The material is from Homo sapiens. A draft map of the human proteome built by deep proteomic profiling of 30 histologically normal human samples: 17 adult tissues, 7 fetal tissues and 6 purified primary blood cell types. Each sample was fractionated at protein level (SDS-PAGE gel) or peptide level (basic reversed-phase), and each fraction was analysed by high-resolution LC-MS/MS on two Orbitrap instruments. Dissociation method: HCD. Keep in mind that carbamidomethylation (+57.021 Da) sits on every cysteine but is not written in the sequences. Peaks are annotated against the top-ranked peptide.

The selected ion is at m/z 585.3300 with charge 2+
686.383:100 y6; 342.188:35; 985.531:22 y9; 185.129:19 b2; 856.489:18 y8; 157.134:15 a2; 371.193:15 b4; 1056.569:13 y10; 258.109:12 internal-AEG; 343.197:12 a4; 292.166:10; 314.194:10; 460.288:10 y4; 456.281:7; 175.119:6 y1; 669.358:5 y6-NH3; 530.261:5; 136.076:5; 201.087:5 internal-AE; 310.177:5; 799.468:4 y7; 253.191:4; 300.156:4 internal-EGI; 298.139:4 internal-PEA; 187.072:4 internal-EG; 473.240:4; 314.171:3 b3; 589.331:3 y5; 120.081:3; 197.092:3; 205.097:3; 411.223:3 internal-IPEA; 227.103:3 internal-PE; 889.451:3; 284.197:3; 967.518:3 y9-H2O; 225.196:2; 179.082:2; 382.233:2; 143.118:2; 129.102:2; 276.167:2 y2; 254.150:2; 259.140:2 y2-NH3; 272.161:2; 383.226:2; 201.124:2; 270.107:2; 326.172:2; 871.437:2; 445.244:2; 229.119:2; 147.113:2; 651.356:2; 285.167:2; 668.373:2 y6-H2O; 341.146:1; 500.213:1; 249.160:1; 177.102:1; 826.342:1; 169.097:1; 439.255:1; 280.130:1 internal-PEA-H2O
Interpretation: IAEGIPEALTR
Probability correct: 99%
Mods: none
Precursor mass error: +0.2 ppm
Share of listed intensity explained: 67%
Cleavages seen: 9 of 10
Source protein: ATP-citrate synthase (ACLY, P53396)